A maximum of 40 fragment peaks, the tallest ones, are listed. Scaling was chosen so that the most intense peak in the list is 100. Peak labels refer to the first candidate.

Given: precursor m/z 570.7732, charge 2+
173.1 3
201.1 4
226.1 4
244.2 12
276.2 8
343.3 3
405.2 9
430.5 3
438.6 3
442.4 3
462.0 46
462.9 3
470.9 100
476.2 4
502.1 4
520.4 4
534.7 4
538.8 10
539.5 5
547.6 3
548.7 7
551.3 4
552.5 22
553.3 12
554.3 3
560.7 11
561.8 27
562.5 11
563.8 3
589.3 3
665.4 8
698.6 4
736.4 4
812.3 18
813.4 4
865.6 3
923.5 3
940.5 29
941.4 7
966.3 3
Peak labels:
  470.9 y7^2+
  462.0 y7-H2O^2+
  940.5 y7
  561.8 p-H2O^2+
  812.3 y6
  405.2 y3
  665.4 y5
  276.2 y2
  941.4 y7 isotope
  476.2 b4
  520.4 y8^2+
  813.4 y6 isotope
  736.4 b6
  201.1 b2
  173.1 a2
  589.3 b5
  923.5 y7-NH3
Hits:
1. TVQM[Oxidation]IM[Oxidation]ETR, probability 0.99
Modifications: oxidation on M4 and oxidation on M6; Formula: C45H81N13O17S2; Calculated mass: 1139.5315 Da; Explained intensity: 66%; Source protein: 1-phosphatidylinositol 4,5-bisphosphate phosphodiesterase gamma-2 (Plcg2, Q8CIH5); Location: 42-50; Taxon: Mus musculus; Measured neutral mass: 1139.532 Da; Order taken from the database: T8-R9

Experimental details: The sample analysed here came from Mus musculus. Sample conditions: run type: fraction series; material: bone marrow-derived macrophage conditioned medium; medium: serum-free medium; time: 24 hours culture; extract: SDS-PAGE gel slices, in-gel trypsin digest. The enzyme used for digestion was trypsin. Acquisition instrument: LTQ Orbitrap. Fragments were measured at unit resolution, so match them within 0.5 m/z.